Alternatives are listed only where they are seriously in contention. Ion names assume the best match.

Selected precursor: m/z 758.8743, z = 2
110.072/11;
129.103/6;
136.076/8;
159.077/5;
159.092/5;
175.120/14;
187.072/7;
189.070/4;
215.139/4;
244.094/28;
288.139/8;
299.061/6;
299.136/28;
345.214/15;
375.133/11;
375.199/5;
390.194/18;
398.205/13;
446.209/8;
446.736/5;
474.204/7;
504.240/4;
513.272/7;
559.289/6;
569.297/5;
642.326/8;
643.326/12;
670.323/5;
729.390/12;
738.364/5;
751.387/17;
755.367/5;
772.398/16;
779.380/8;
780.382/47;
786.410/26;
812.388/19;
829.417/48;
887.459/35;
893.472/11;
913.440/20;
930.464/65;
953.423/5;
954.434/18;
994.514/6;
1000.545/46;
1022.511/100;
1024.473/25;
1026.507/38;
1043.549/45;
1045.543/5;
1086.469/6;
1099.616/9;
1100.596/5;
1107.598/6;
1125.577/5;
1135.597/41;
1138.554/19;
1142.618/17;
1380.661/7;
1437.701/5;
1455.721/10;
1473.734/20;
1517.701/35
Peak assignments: 175.120 [y1], 375.199 [y3], 504.240 [y4], 772.398 [y6], 829.417 [y7], 930.464 [y8], 1043.549 [y9], 1142.618 [y10], 187.072 [b2], 244.094 [b3], 375.133 [b4], 474.204 [b5], 755.367 [y6-17], 812.388 [y7-17], 913.440 [y8-17], 513.272 [y9-18(2+)], 670.323 [b7-18], 159.077 [a2], 446.209 [a5], 288.139 [internal GMV], 398.205 [internal PK[Carbamyl]E]
Ranked matches:
1) GEGMVLTGPK[Carbamyl]EAER (0.90)
PTMs: carbamylation on K10
Theoretical neutral mass: 1515.7351 Da
Precursor mass error: -0.7 ppm
Bonds covered: 10 of 13
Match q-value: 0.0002

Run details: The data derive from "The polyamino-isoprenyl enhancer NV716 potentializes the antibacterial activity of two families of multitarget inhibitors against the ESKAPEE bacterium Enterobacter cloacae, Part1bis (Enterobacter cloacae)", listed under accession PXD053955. The sample material stems from Enterobacter cloacae. Experimental condition: strain: ATCC 23355; material: cell lysate; extract: streptavidin enrichment of click-labelled proteins. Protease: trypsin. The measurements were made on Q Exactive Plus. Where isotope peaks gave a fragment's charge, it was converted to its singly charged m/z.